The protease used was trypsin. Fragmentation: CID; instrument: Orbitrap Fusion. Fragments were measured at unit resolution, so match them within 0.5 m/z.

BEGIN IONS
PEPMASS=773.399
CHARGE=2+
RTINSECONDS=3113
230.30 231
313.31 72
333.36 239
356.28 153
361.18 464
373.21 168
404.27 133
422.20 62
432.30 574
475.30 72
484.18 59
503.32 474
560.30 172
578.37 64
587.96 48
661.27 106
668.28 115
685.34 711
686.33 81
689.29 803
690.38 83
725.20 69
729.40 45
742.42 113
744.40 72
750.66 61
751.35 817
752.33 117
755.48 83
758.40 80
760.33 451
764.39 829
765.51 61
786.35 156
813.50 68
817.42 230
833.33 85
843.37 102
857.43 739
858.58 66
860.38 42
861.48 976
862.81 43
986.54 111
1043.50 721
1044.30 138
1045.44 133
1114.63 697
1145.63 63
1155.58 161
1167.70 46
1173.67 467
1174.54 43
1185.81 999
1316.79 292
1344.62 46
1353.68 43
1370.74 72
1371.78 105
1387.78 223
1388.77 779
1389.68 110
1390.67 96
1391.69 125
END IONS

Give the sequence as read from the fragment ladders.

The precursor at m/z 773.399 with charge 2+ has a neutral mass of 1544.783 Da.

Here is the y series, read from the C-terminus and starting from water plus a proton (19.018):
y? 373.21: +354.19 = a stretch that the mass alone does not identify
y? 685.34: +312.13 = a gap consistent with R + R
y? 786.35: +101.01 = T
y? 857.43: +71.08 = A
y? 986.54: +129.11 = E
y? 1043.50: +56.96 = G
y? 1114.63: +71.13 = A
y? 1185.81: +71.18 = A
Spacing between the final y ion and MH+: 359.98 = M with the terminal +229.16

Start at 1.007 (a proton) and follow the b series from the N-terminus:
b1 361.18: +360.17 = M with the terminal +229.16
b2 432.30: +71.12 = A
b3 503.32: +71.02 = A
b4 560.30: +56.98 = G
b5 689.29: +128.99 = E
b6 760.33: +71.04 = A
b7 861.48: +101.15 = T
b? 1173.67: +312.19 = a gap consistent with R + R
b? 1371.78: +198.11 = a gap that fits P + T, or V + V (order open)
Between the last b ion and the whole peptide (MH+ - H2O): 156.00 = R

Putting the steps together: [+229.1629]-MAAGEAT[312.19 Da][198.11 Da]R. This is not a full sequence.

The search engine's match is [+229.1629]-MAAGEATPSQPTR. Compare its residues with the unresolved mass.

Gap 312.19 -> PSQ (312.143)
Gap 198.11 -> PT (198.100)
The whole peptide comes to 1544.782 Da, against 1544.783 measured.

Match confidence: 99%
Peak labels: 373.21 y3, 685.34 y6, 786.35 y7, 857.43 y8, 986.54 y9, 1043.50 y10, 1114.63 y11, 1185.81 y12, 361.18 b1, 432.30 b2, 503.32 b3, 560.30 b4, 689.29 b5, 760.33 b6, 861.48 b7, 1173.67 b10, 1371.78 b12, 356.28 y3-NH3, 484.18 y4-NH3, 668.28 y6-NH3, 1167.70 y12-H2O, 742.42 b6-H2O, 843.37 b7-H2O, 1155.58 b10-H2O, 1353.68 b12-H2O, 404.27 a2, 475.30 a3, 661.27 a5, 1145.63 a10, 764.39 precursor-H2O++, 686.33 y6 iso1, 690.38 b5 iso1, 858.58 y8 iso1, 1174.54 b10 iso1